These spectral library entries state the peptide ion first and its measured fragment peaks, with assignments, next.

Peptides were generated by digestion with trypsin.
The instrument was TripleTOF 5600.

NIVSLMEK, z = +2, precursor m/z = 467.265
72.082 = 38 V immonium
86.097 = 99 L/I immonium
87.056 = 15 a1
88.039 = 61
129.102 = 14 y1-18
132.079 = 16
141.101 = 20
147.112 = 28 y1
155.114 = 33
183.110 = 57
200.136 = 497 a2
216.110 = 33
228.132 = 227 b2
240.137 = 12
244.105 = 37
258.148 = 37 y2-18
261.092 = 23 internal ME
265.155 = 18
276.155 = 60 y2
282.182 = 50 internal IVS-18
293.139 = 12
300.196 = 28 internal IVS
310.172 = 12 b3-17
327.197 = 42 b3
327.215 = 14
332.168 = 12 internal SLM
407.173 = 32
407.198 = 81 y3
461.185 = 11
461.210 = 15 internal SLME
520.259 = 24
520.286 = 47 y4
607.289 = 71
607.310 = 311 y5
688.370 = 23 y6-18
689.413 = 87
690.441 = 12
706.377 = 999 y6
819.477 = 11 y7
829.382 = 12
829.425 = 40
829.441 = 12
829.452 = 65
829.483 = 16
899.422 = 17
899.469 = 39
933.454 = 12
933.508 = 13 precursor
Probability: 0.99

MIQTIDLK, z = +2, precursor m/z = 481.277
56.051 = 32
72.082 = 61
84.046 = 13 Q-17 immonium
84.081 = 15 K-17 immonium
86.097 = 102 L/I immonium
101.071 = 64 Q immonium
104.053 = 171 M immonium
129.102 = 39 y1-18
130.085 = 16 y1-17
147.111 = 51 y1
172.112 = 115
175.117 = 22
201.116 = 22
212.105 = 12
217.135 = 999 a2
218.122 = 13
229.120 = 28 internal ID
242.143 = 25
242.156 = 14
242.189 = 21 y2-18
245.130 = 195 b2
260.195 = 306 y2
272.111 = 27
272.126 = 67
280.164 = 15
308.152 = 17
308.169 = 13
325.185 = 19 internal IQT-18
326.175 = 15
330.159 = 48 internal TID
330.180 = 15
343.199 = 12 internal IQT
357.195 = 22
357.218 = 30 y3-18
361.185 = 17
373.187 = 75 b3
375.197 = 22
375.223 = 101 y3
395.197 = 16
432.188 = 12
432.216 = 36
432.231 = 17
440.215 = 95
441.167 = 12
441.201 = 84
456.222 = 11 b4-18
458.196 = 15
458.221 = 59 internal QTID
458.245 = 21
474.237 = 18 b4
488.281 = 16
488.296 = 37
488.311 = 35 y4
488.326 = 12
553.290 = 24
553.307 = 19
571.276 = 11
571.296 = 17
571.322 = 30
579.260 = 26
579.288 = 111
589.347 = 300 y5
589.379 = 53
590.326 = 11
681.386 = 22
682.352 = 14
682.371 = 21
684.348 = 10 b6-18
692.349 = 16
692.377 = 21
692.400 = 18
699.352 = 12
699.399 = 130 y6-18
699.409 = 40
700.339 = 37
700.391 = 345 y6-17
700.444 = 14
701.370 = 38
701.415 = 25
702.313 = 11
711.418 = 10
711.450 = 22
717.373 = 169
717.413 = 674 y6
795.450 = 11
807.375 = 17
807.406 = 20
830.426 = 18
830.446 = 30
830.473 = 91
830.507 = 166 y7
864.361 = 14
864.405 = 48
864.432 = 29
944.497 = 11
961.489 = 39
961.541 = 116 precursor
Probability: 0.99

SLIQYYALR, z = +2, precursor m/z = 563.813
44.053 = 17
46.067 = 20
69.071 = 15
70.066 = 54
72.083 = 15
84.084 = 15
86.097 = 699 L/I immonium
89.058 = 19
101.070 = 44 Q immonium
120.082 = 18
129.101 = 20
131.117 = 38
133.083 = 23
136.070 = 29
136.078 = 16 Y immonium
173.125 = 398 a2
175.114 = 75 y1
175.130 = 17
199.177 = 53
201.120 = 441 b2
225.122 = 45
235.106 = 21 internal YA
242.149 = 258 internal IQ
246.123 = 29
247.098 = 19
264.132 = 28
269.176 = 22
271.177 = 26 y2-17
288.204 = 55 y2
296.197 = 25 b3-18
314.194 = 89
314.213 = 72 b3
314.224 = 19
327.130 = 18 internal YY
331.215 = 17
342.213 = 27 y3-17
355.227 = 17
359.216 = 18
359.240 = 127 y3
388.174 = 16
405.221 = 35
407.205 = 21 y6^2
438.165 = 25
438.181 = 19
442.254 = 17 b4
442.279 = 25
455.174 = 15
455.214 = 17
505.278 = 35 y4-17
509.192 = 20
509.224 = 18
522.256 = 58
522.291 = 248
522.315 = 247 y4
522.339 = 43
523.280 = 28
627.288 = 20
639.323 = 16
668.335 = 26 y5-17
685.346 = 456
685.373 = 746 y5
686.390 = 86
686.407 = 44
705.378 = 16
795.356 = 26
795.385 = 15
795.408 = 35
795.417 = 106
796.342 = 35
796.371 = 74
796.397 = 141 y6-17
796.460 = 26
809.464 = 20
813.335 = 18
813.397 = 475
813.429 = 999 y6
813.450 = 24
813.495 = 22
814.350 = 23
815.398 = 22
900.434 = 20
900.484 = 15
909.500 = 21 y7-17
926.427 = 72
926.467 = 157
926.476 = 45
926.511 = 54 y7
926.518 = 479
926.613 = 16
927.547 = 24
927.572 = 21
1083.514 = 17
1083.547 = 23
1083.570 = 25
1108.633 = 22
1126.606 = 22
1445.767 = 21
1461.710 = 18
1461.798 = 21
1687.741 = 23
Probability: 0.99